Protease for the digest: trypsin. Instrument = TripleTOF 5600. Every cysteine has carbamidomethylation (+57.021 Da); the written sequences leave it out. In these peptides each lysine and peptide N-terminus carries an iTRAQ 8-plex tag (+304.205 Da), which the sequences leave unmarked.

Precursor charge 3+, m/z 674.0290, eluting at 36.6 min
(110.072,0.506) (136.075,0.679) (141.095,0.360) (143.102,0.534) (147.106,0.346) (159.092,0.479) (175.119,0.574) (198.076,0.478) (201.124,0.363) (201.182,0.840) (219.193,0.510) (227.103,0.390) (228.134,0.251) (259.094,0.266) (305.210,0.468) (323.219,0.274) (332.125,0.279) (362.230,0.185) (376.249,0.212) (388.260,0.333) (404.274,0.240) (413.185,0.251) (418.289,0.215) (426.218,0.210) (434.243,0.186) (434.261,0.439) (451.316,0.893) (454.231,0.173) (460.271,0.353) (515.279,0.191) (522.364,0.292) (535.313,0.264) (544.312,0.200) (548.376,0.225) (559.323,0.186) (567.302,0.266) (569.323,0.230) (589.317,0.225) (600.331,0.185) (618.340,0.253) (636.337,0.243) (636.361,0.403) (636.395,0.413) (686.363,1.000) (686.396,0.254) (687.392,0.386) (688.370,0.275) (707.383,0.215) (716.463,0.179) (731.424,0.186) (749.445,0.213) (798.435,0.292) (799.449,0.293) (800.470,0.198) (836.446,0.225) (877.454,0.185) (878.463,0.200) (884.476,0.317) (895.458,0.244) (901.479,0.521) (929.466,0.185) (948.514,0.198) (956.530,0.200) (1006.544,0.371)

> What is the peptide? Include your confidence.
1) ETTIEQLNVELEAAR, 99%

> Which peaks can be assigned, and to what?
175.12 y1; 559.32 y5; 688.37 y6; 901.48 y8; 636.34 y11^2; 434.26 b1; 535.31 b2; 636.36 b3; 749.45 b4; 878.46 b5; 1006.54 b6; 618.34 b3-H2O; 731.42 b4-H2O

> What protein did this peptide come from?
WEB family protein (Ahy_B03g067580, A0A445A763), residues 290 to 304; the same sequence is also encoded elsewhere (other genes: 1).

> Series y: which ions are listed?
y1, y5, y6, y8 and y11.

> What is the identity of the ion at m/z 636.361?
The ion b3 gives the peak at m/z 636.361; it corresponds to the first 3 residues (ETT), charge 1+.